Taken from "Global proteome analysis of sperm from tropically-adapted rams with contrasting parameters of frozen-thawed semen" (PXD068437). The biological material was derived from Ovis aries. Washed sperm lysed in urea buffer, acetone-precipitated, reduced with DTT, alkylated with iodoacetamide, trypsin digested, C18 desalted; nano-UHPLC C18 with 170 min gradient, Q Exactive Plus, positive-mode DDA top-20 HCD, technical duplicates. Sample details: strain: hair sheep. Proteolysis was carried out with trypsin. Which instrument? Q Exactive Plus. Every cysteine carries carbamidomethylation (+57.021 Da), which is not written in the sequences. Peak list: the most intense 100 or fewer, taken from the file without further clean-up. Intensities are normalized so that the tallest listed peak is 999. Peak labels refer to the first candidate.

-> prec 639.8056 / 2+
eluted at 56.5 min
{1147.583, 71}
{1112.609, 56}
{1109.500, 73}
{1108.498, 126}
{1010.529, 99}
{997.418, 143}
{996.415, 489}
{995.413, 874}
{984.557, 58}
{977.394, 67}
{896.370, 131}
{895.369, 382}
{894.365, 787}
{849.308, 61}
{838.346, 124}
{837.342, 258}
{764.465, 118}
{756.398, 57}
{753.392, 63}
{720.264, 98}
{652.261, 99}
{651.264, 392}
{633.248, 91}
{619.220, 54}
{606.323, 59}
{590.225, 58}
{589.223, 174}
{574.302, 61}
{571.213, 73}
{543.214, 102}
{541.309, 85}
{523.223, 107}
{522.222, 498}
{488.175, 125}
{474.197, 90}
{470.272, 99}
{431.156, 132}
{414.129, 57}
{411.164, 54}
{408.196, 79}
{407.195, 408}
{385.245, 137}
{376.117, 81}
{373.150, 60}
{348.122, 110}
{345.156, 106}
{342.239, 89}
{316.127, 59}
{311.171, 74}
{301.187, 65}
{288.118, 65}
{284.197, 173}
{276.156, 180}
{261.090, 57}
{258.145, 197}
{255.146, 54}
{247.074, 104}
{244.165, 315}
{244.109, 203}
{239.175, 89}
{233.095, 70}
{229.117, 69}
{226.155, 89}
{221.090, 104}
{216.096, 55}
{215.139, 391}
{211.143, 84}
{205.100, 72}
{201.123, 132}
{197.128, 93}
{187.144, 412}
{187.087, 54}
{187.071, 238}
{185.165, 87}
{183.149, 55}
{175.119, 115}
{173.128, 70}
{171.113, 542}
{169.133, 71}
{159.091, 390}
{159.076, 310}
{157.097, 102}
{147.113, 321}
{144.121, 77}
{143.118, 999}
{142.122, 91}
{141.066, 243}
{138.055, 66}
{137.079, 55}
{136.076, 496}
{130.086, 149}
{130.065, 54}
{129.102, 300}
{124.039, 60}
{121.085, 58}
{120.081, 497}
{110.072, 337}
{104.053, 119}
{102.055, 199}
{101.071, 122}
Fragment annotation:
- 147.113: y1+ +K
- 276.156: y2+ +E
- 407.195: y3+ +M
- 522.222: y4+ +D
- 651.264: y5+ +E
- 837.342: y6+ +W
- 894.365: y7+ +G
- 995.413: y8+ +T
- 1108.498: y9+ +I
- 171.113: b2+ +GL
- 284.197: b3+ +I
- 385.245: b4+ +T
- 129.102: y1-H2O+
- 130.086: y1-NH3+
- 258.145: y2-H2O+
- 633.248: y5-H2O+
- 977.394: y8-H2O+
- 143.118: a2+
- 141.066: int TG-H2O
- 159.076: int TG
- 187.144: int IT-CO
- 197.128: int IT-H2O
- 215.139: int IT
- 233.095: int ME-CO
- 244.109: int GW
- 247.074: int DM
- 261.090: int ME
- 316.127: int WE
- 345.156: int TGW
- 373.150: int GWE
- 376.117: int EDM
- 431.156: int WED
- 474.197: int TGWE
- 488.175: int GWED
- 102.055: imm. E
- 104.053: imm. M
- 159.091: imm. W
- 144.121: a2+ M+1
- 408.196: y3+ M+1
- 523.223: y4+ M+1
- 838.346: y6+ M+1
- 895.369: y7+ M+1
- 896.370: y7+ M+2
- 996.415: y8+ M+1
- 997.418: y8+ M+2
- 1109.500: y9+ M+1
Assignment: GLITGWEDMEK
Est. probability: 0.99
Modifications: none
Theoretical neutral mass: 1277.5962 Da
Mass error: +0.4 ppm
Explained intensity: 66%
Bonds covered: 9 of 10
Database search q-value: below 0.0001
Protein match: Actin related protein T2 (ACTRT2, A0AC11D443)
Order not fixed by the main ion series: G1-L2